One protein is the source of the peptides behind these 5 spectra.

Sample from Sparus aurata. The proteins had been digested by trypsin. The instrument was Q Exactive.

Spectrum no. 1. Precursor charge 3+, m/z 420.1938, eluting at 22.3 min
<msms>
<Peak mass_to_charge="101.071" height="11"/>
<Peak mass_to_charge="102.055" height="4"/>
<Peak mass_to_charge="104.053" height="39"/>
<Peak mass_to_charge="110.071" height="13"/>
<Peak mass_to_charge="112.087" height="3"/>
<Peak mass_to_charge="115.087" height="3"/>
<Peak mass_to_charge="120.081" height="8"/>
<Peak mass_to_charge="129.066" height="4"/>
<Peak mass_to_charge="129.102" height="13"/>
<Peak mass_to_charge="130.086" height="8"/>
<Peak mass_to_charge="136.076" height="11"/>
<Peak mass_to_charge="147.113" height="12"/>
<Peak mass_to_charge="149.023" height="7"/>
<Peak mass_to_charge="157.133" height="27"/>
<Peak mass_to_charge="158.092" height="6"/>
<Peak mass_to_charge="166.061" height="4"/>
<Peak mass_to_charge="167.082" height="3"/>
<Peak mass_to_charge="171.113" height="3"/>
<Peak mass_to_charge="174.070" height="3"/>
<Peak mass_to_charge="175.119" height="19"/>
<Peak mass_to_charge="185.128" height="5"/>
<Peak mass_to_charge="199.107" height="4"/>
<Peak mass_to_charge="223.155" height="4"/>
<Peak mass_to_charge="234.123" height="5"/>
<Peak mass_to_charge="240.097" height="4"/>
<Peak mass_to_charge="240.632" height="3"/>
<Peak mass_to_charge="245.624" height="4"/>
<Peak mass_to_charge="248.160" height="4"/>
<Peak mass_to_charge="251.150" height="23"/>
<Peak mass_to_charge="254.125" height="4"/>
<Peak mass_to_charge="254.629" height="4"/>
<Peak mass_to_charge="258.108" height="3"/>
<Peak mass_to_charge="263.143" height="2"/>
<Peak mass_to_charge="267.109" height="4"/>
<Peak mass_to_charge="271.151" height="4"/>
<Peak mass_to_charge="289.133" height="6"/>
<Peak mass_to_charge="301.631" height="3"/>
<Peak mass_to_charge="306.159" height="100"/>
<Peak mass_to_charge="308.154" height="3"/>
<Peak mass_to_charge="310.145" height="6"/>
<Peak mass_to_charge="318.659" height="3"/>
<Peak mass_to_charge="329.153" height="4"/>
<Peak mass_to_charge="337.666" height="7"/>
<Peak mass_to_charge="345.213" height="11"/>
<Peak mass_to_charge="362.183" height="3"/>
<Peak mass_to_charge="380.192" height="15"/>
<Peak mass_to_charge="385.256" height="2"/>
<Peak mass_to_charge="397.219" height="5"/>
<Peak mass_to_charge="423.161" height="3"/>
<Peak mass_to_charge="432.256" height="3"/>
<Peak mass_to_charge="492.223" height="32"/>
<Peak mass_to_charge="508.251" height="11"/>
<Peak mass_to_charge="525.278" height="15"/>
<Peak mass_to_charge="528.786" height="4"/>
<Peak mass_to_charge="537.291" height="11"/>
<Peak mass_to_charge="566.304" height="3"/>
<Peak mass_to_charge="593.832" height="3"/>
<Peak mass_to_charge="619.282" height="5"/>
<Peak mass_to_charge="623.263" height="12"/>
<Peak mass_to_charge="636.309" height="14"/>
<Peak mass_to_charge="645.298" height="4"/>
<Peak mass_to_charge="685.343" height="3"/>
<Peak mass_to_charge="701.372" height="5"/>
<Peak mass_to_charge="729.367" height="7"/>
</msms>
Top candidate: LHEQQMADMR (prob. 99%)
Identified fragments: y1 = 175.119, y2 = 306.159, y4 = 492.223, y5 = 623.263, b2 = 251.150, b3 = 380.192, b4 = 508.251, b4 2+ = 254.629, b5 = 636.309, b5 2+ = 318.659, y1-NH3 = 158.092, y2-NH3 = 289.133, b3-H2O = 362.183, b4-H2O 2+ = 245.624, b5-NH3 = 619.282, b5-NH3 2+ = 310.145, a2 = 223.155, internal EQ-H2O = 240.097, internal EQ = 258.108, internal HE = 267.109, Imm-Q = 101.071, Imm-E = 102.055, Imm-M = 104.053, Imm-H = 110.071, Imm-R-NH3 = 112.087

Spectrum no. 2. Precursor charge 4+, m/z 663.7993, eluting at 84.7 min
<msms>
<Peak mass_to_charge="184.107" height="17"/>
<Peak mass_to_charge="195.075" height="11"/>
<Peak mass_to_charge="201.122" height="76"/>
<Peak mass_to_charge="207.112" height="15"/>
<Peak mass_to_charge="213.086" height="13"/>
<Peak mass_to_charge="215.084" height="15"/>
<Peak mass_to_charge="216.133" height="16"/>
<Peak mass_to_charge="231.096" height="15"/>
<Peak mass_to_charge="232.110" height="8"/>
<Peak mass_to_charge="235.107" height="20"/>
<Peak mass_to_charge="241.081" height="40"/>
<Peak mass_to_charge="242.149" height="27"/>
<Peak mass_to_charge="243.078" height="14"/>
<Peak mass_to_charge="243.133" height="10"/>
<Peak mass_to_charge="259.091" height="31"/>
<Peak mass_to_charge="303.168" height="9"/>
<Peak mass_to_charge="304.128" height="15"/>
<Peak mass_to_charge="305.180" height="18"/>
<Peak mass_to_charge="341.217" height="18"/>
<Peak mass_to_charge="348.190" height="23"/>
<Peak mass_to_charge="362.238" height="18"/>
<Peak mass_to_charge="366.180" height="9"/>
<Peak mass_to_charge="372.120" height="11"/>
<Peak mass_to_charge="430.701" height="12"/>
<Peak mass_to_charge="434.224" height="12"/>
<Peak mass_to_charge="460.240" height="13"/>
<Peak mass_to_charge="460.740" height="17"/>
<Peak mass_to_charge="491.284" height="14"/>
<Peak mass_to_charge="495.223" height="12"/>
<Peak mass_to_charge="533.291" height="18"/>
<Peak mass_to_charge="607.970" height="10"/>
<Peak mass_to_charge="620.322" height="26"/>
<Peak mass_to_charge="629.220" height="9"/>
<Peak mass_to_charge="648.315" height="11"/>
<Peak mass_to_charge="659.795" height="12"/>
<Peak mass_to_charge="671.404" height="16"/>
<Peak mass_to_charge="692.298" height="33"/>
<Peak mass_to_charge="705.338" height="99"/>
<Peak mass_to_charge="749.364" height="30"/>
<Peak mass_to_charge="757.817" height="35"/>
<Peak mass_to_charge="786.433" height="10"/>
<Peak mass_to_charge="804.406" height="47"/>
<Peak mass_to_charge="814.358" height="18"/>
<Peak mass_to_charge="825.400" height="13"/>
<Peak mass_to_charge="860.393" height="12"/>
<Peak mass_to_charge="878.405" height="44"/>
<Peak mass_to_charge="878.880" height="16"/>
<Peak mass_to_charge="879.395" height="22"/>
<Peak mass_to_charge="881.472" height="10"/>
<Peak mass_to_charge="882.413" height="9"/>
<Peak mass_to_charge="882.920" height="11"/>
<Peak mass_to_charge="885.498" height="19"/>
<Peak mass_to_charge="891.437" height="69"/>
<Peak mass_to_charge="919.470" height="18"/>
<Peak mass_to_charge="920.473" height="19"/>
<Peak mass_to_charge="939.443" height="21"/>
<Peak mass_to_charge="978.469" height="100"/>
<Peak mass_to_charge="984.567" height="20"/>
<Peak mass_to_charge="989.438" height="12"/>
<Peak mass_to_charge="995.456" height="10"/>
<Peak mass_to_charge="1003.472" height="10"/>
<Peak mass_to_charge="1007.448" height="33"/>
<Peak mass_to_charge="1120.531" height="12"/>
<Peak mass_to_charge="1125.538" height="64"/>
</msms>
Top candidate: QMEEEQNNLREMLEEEEESKK (prob. 99%)
Identified fragments: y3 = 362.238, y4 = 491.284, y5 = 620.322, y6 = 749.364, y7 = 878.405, y8 = 1007.448, y9 = 1120.531, y13 2+ = 825.400, y15 2+ = 939.443, y16 2+ = 1003.472, y6-H2O 2+ = 366.180, y7-H2O = 860.393, y7-H2O 2+ = 430.701, y8-H2O = 989.438, y8-H2O 2+ = 495.223, b2-NH3 = 243.078, b3-NH3 = 372.120, b5-H2O = 629.220, b11-H2O 2+ = 692.298, b12-H2O 2+ = 757.817, b13-H2O 2+ = 814.358, b14-H2O 2+ = 878.880, a2 = 232.110
Another precursor seems to contribute: SLFSSVGDVESAK/2 at m/z 663.33, with b2 = 201.122, y3 = 305.180, b3 = 348.190, y4 = 434.224, y5 = 533.291, y6 = 648.315, y7 = 705.338, y8 = 804.406, y9 = 891.437, y10 = 978.469, y11 = 1125.538

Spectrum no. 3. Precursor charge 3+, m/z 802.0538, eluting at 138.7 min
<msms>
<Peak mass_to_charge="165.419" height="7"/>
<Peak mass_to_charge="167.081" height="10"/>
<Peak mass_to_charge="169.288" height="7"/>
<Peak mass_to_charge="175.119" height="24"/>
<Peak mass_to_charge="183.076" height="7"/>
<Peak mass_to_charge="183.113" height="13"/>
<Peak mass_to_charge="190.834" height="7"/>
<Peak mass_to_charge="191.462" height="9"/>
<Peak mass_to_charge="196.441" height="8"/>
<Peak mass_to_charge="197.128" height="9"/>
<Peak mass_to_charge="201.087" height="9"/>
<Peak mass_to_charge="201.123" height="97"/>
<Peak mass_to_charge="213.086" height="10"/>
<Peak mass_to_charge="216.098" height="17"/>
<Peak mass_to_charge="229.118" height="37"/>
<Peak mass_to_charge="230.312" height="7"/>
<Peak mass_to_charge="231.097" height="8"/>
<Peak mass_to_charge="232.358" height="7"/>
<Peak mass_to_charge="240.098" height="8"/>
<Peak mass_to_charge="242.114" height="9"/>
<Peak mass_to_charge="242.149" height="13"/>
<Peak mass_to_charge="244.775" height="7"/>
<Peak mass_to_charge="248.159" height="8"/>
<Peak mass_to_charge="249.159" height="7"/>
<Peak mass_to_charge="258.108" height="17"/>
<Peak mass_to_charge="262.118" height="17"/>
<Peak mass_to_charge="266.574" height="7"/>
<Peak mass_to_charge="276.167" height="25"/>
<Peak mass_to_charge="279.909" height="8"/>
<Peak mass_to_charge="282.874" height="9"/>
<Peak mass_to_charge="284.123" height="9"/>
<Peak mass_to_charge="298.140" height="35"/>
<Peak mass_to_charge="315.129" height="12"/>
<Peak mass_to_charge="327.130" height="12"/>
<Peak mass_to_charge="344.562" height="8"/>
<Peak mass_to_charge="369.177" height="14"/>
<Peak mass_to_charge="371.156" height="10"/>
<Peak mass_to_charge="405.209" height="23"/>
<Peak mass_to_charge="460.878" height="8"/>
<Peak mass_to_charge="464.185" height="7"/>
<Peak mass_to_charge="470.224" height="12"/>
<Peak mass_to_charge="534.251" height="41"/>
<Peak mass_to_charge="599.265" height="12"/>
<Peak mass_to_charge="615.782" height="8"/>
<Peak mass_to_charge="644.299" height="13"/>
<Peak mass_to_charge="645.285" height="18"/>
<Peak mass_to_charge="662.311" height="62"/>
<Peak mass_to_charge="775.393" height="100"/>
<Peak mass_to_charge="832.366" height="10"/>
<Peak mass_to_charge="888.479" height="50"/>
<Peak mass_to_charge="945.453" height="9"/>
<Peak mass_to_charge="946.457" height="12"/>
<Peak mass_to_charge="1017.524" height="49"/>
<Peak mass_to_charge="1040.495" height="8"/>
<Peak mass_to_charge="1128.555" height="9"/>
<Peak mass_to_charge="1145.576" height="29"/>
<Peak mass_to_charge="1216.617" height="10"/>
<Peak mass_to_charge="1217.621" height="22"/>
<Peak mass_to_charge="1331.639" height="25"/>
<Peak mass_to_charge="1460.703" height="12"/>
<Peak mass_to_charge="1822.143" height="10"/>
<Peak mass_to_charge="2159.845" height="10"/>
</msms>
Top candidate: DLSATESQLQDAQELLQEETR (prob. 99%)
Identified fragments: y1 = 175.119, y2 = 276.167, y3 = 405.209, y4 = 534.251, y5 = 662.311, y6 = 775.393, y7 = 888.479, y8 = 1017.524, y9 = 1145.576, y10 = 1216.617, y11 = 1331.639, b2 = 229.118, b8 = 832.366, b9 = 945.453, y5-H2O = 644.299, y5-NH3 = 645.285, y9-NH3 = 1128.555, b3-H2O = 298.140, b4-H2O = 369.177, b5-H2O = 470.224, b6-H2O = 599.265, a2 = 201.123, internal TE-H2O = 213.086, internal SQ = 216.098, internal TE = 231.097, internal QE-H2O = 240.098, internal QL = 242.149, internal QE = 258.108, internal QDA = 315.129

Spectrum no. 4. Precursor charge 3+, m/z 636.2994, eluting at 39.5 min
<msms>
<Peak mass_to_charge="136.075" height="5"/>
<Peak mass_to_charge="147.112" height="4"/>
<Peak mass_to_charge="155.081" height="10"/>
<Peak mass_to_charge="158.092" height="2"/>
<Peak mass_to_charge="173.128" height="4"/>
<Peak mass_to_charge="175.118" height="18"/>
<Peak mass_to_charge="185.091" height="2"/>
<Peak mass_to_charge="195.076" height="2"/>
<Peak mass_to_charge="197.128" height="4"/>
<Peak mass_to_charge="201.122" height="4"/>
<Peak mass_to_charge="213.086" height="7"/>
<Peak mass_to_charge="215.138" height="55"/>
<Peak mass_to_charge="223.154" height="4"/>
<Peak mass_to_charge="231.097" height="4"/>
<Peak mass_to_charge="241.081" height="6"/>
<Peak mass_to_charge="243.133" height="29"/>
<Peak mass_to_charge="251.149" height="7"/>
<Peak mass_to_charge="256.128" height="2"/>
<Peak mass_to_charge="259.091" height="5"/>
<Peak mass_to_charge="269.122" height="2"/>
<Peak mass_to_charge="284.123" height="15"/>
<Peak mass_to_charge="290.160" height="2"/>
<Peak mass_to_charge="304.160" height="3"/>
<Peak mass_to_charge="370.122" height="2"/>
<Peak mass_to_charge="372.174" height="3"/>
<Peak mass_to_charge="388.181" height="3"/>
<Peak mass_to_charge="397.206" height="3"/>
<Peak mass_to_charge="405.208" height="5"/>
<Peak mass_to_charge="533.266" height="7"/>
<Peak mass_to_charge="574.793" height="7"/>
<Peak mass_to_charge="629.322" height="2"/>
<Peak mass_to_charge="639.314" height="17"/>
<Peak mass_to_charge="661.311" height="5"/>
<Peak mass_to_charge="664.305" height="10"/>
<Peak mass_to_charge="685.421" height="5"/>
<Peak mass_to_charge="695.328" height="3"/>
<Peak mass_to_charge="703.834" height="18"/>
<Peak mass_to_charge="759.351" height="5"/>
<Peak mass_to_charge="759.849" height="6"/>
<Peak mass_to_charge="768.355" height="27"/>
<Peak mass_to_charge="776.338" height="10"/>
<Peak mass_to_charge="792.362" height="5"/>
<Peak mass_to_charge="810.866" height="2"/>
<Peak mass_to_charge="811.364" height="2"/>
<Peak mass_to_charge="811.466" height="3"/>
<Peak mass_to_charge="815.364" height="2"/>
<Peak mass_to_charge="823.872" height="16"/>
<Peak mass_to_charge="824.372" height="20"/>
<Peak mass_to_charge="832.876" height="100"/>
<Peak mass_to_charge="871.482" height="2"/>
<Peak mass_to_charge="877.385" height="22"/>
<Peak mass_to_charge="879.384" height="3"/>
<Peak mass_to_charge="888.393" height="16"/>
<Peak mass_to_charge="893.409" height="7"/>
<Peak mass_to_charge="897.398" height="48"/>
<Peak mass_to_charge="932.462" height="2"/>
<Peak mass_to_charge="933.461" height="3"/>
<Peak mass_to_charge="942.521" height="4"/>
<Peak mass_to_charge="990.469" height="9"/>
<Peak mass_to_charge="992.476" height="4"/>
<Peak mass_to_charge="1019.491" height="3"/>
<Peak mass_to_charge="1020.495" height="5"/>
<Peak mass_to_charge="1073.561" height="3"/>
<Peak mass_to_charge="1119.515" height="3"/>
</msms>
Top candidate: LEEEEERVTQMQTER (prob. 99%)
Identified fragments: y1 = 175.118, y2 = 304.160, y3 = 405.208, y4 = 533.266, y5 = 664.305, y6 = 792.362, y7 = 893.409, y8 = 992.476, y9 2+ = 574.793, y10 2+ = 639.314, y11 2+ = 703.834, y12 2+ = 768.355, y13 2+ = 832.876, y14 2+ = 897.398, b2 = 243.133, b3 = 372.174, y1-NH3 = 158.092, y3-NH3 = 388.181, y12-H2O 2+ = 759.351, y12-NH3 2+ = 759.849, y13-H2O 2+ = 823.872, y14-H2O 2+ = 888.393, a2 = 215.138, internal VT-CO = 173.128, internal VT = 201.122, internal TE-H2O = 213.086, internal TE = 231.097, internal EE-H2O = 241.081, internal EE = 259.091, y13-H2O 2+ isotope = 824.372

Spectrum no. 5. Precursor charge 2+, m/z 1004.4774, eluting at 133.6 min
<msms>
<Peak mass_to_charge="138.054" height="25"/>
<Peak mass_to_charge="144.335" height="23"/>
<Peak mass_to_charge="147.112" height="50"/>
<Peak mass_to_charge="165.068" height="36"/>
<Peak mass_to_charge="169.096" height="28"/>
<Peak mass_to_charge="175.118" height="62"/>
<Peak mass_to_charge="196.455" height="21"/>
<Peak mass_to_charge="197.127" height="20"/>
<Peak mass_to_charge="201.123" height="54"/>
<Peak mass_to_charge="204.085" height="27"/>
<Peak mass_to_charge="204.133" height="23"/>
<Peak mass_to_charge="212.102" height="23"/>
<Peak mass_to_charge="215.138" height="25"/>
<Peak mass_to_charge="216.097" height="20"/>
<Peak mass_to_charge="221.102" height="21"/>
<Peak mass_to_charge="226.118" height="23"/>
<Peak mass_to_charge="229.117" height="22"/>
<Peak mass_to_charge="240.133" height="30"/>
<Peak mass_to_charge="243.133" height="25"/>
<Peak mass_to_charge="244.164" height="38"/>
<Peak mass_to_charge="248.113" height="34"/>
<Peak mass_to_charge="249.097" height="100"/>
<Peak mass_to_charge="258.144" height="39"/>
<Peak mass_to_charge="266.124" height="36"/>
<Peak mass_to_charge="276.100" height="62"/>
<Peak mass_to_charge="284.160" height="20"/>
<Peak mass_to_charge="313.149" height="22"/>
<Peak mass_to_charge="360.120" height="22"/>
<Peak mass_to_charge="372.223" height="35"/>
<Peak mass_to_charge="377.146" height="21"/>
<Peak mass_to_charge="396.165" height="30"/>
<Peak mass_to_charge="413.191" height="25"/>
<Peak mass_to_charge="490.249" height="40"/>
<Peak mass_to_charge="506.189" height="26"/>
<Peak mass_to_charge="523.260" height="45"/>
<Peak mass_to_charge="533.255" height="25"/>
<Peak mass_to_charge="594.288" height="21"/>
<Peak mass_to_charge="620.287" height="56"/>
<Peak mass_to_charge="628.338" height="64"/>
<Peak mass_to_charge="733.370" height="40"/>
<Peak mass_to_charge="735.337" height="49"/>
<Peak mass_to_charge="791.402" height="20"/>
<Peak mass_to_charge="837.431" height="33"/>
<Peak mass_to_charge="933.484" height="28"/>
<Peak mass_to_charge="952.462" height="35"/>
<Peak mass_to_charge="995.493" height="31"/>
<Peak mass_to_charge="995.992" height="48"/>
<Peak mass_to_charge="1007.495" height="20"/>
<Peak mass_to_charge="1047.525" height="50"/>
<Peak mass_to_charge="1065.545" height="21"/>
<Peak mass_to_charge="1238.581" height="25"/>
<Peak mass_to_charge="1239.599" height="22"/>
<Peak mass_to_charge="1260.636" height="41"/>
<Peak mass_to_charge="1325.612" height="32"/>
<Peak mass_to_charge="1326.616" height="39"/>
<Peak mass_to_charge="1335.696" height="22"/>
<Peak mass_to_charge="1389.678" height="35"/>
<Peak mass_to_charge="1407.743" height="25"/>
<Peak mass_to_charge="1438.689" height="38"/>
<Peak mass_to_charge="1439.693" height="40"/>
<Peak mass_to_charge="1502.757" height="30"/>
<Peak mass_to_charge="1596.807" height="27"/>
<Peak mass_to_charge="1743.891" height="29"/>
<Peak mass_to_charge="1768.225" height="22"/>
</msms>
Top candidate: M(+15.99)QTELENVNSLLSEAEGK (prob. 99%)
Identified fragments: y1 = 147.112, y2 = 204.133, y5 = 533.255, y6 = 620.287, y7 = 733.370, y9 = 933.484, y10 = 1047.525, y12 = 1260.636, y13 = 1389.678, y14 = 1502.757, b2 = 276.100, b3 = 377.146, b4 = 506.189, b2-CH4SO = 212.102, b3-CH4SO = 313.149, b3-NH3 = 360.120

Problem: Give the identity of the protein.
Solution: Myosin-9 (MYH9, A0A671YDP7).